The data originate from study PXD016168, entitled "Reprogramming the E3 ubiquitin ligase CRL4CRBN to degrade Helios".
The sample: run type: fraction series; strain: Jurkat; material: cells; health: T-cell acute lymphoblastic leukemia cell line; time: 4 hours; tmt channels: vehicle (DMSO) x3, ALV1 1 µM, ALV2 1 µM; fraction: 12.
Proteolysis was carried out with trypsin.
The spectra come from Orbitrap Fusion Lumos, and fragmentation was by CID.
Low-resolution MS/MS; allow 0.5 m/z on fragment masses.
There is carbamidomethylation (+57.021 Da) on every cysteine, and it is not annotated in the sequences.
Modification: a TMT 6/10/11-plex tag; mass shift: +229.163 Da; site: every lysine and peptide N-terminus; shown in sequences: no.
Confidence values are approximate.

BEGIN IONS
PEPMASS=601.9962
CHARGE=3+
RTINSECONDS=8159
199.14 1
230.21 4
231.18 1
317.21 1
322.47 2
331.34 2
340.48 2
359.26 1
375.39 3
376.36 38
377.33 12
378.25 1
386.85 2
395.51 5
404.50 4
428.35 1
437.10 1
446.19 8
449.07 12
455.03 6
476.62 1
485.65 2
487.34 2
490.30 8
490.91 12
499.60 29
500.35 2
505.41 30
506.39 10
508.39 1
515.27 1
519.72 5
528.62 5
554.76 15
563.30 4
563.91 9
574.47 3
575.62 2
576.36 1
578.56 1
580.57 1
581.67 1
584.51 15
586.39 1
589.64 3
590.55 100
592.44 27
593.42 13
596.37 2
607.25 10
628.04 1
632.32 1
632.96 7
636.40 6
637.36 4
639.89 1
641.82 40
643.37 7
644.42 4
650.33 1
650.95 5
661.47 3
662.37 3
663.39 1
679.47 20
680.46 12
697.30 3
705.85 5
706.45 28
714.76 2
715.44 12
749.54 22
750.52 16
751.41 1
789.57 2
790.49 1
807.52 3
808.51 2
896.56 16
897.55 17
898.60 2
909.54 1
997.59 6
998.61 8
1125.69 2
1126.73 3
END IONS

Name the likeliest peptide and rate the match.
QFMIFTQSSEK - confident, 99%

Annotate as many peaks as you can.
376.36 -> y1, 505.41 -> y2 or b2, 499.60 -> b6^2+, 592.44 -> y3, 749.54 -> b4, 679.47 -> y4, 896.56 -> b5, 593.42 -> y3 isotope, 449.07 -> b5^2+, 377.33 -> y1 isotope, 607.25 -> b8^2+, 490.30 -> b6-18^2+, 636.40 -> b3, 455.03 -> y6^2+, 997.59 -> b6, 528.62 -> y7^2+, 404.50 -> y5^2+, 563.30 -> b7^2+, 807.52 -> y5, 661.47 -> y4-18, 574.47 -> y3-18, 808.51 -> y5 isotope

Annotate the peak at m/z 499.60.
What appears at m/z 499.60 is b6^2+, namely the first 6 residues (QFMIFT), charge 2+.

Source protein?
DCN1-like protein 1 (DCUN1D1, Q96GG9), residues 14 to 24.

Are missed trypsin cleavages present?
No.